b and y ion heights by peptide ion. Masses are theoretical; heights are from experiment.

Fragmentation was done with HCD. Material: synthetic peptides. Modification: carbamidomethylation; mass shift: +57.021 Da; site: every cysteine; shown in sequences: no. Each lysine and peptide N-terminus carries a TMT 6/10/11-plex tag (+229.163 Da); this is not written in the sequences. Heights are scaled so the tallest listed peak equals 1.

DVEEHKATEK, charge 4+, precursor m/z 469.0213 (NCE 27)
345.197 ... 0.08 <b1>
376.276 ... 0.25 <y1>
391.245 ... 0.12 <y6^3+>
399.561 ... 1.00 <b6^3+>
420.208 ... 0.55 <b5^2+>
423.240 ... 0.42 <b7^3+>
434.259 ... 0.40 <y7^3+>
456.922 ... 0.15 <b8^3+>
499.936 ... 0.11 <b9^3+>
505.318 ... 0.31 <y2>
510.296 ... 0.11 <y9^3+>
517.834 ... 0.62 <y5^2+>
573.308 ... 0.54 <b3>
586.364 ... 0.14 <y6^2+>
606.366 ... 0.27 <y3>
677.403 ... 0.47 <y4>
702.351 ... 0.21 <b4>

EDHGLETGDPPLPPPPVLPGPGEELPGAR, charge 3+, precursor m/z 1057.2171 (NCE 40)
175.119 ... 0.10 <y1>
246.156 ... 0.01 <y2>
306.153 ... 0.12 <b3^2+>
334.664 ... 0.27 <b4^2+>
359.213 ... 0.09 <b1>
400.230 ... 0.24 <y4>
455.727 ... 0.20 <b6^2+>
463.241 ... 0.05 <y9^2+>
474.240 ... 0.63 <b2>
506.251 ... 0.03 <b7^2+>
513.314 ... 0.25 <y5>
534.762 ... 0.03 <b8^2+>
540.278 ... 0.10 <y11^2+>
592.275 ... 0.45 <b9^2+>
596.820 ... 0.04 <y12^2+>
611.299 ... 0.31 <b3>
640.801 ... 0.08 <b10^2+>
642.357 ... 0.13 <y6>
668.320 ... 0.31 <b4>
689.328 ... 0.01 <b11^2+>
694.880 ... 0.02 <y14^2+>
743.407 ... 0.26 <y15^2+>
771.400 ... 0.02 <y7>
781.404 ... 0.24 <b5>
791.933 ... 0.07 <y16^2+>
828.421 ... 0.05 <y8>
840.459 ... 0.03 <y17^2+>
910.447 ... 0.25 <b6>
925.474 ... 0.14 <y9>
982.495 ... 0.14 <y10>
989.510 ... 0.02 <b17^2+>
1011.494 ... 0.04 <b7>
1068.516 ... 0.09 <b8>
1079.548 ... 1.00 <y11>
1183.543 ... 0.92 <b9>
1192.632 ... 0.16 <y12>
1280.596 ... 0.04 <b10>
1291.700 ... 0.07 <y13>
1377.648 ... 0.01 <b11>
1388.753 ... 0.32 <y14>
1462.748 ... 0.02 <b27^2+>
1485.806 ... 0.40 <y15>
1490.732 ... 0.02 <b12>
1582.859 ... 0.23 <y16>
1679.911 ... 0.16 <y17>
1792.996 ... 0.01 <y18>

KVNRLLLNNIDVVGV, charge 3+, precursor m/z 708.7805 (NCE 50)
118.086 ... 0.67 <y1>
175.108 ... 0.91 <y2>
274.176 ... 0.07 <y3>
294.218 ... 0.17 <b1^2+>
343.752 ... 0.17 <b2^2+>
400.773 ... 0.22 <b3^2+>
478.824 ... 0.52 <b4^2+>
535.366 ... 0.31 <b5^2+>
587.428 ... 0.35 <b1>
591.908 ... 0.59 <b6^2+>
648.450 ... 0.43 <b7^2+>
686.497 ... 0.09 <b2>
705.471 ... 1.00 <b8^2+>
762.493 ... 0.87 <b9^2+>
800.539 ... 0.13 <b3>
819.035 ... 0.06 <b10^2+>
876.548 ... 0.35 <b11^2+>
1523.979 ... 0.11 <b9>

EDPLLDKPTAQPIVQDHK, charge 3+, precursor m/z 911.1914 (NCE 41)
359.213 ... 0.20 <b1>
376.276 ... 0.28 <y1>
474.240 ... 1.00 <b2>
513.335 ... 0.72 <y2>
571.292 ... 0.06 <b3>
628.362 ... 0.13 <y3>
635.376 ... 0.09 <b7^2+>
683.903 ... 0.03 <b8^2+>
684.377 ... 0.16 <b4>
734.427 ... 0.08 <b9^2+>
756.420 ... 0.16 <y4>
769.945 ... 0.10 <b10^2+>
797.461 ... 0.09 <b5>
833.974 ... 0.17 <b11^2+>
855.489 ... 0.15 <y5>
882.501 ... 0.02 <b12^2+>
910.543 ... 0.09 <y12^2+>
912.488 ... 0.41 <b6>
939.043 ... 0.02 <b13^2+>
968.573 ... 0.04 <y6>
1065.625 ... 0.31 <y7>
1129.667 ... 0.02 <y16^2+>
1264.721 ... 0.03 <y9>
1462.822 ... 0.07 <y11>
1538.883 ... 0.02 <b10>

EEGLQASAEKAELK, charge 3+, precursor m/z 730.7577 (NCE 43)
359.213 ... 0.99 <b1>
376.276 ... 0.98 <y1>
488.255 ... 0.83 <b2>
489.360 ... 0.75 <y2>
523.852 ... 0.31 <y5^2+>
545.277 ... 1.00 <b3>
588.374 ... 0.08 <y6^2+>
618.402 ... 0.38 <y3>
623.892 ... 0.06 <y7^2+>
658.361 ... 0.77 <b4>
667.408 ... 0.12 <y8^2+>
689.440 ... 0.52 <y4>
702.927 ... 0.10 <y9^2+>
751.417 ... 0.21 <b10^2+>
766.956 ... 0.10 <y10^2+>
786.419 ... 0.76 <b5>
786.935 ... 0.08 <b11^2+>
851.457 ... 0.21 <b12^2+>
857.457 ... 0.35 <b6>
907.999 ... 0.08 <b13^2+>
916.530 ... 0.20 <y13^2+>
944.489 ... 0.27 <b7>
1015.526 ... 0.14 <b8>
1046.697 ... 0.05 <y5>
1144.568 ... 0.25 <b9>
1333.809 ... 0.06 <y8>
1404.846 ... 0.05 <y9>

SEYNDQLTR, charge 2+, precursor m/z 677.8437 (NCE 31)
175.119 ... 0.26 <y1>
276.167 ... 0.04 <y2>
317.202 ... 0.07 <b1>
389.251 ... 0.03 <y3>
446.245 ... 0.18 <b2>
517.309 ... 0.97 <y4>
609.308 ... 0.07 <b3>
632.336 ... 0.04 <y5>
723.351 ... 0.10 <b4>
746.379 ... 0.04 <y6>
838.378 ... 1.00 <b5>
909.442 ... 0.17 <y7>
966.437 ... 0.26 <b6>
1038.485 ... 0.09 <y8>
1079.521 ... 0.17 <b7>
1180.568 ... 0.15 <b8>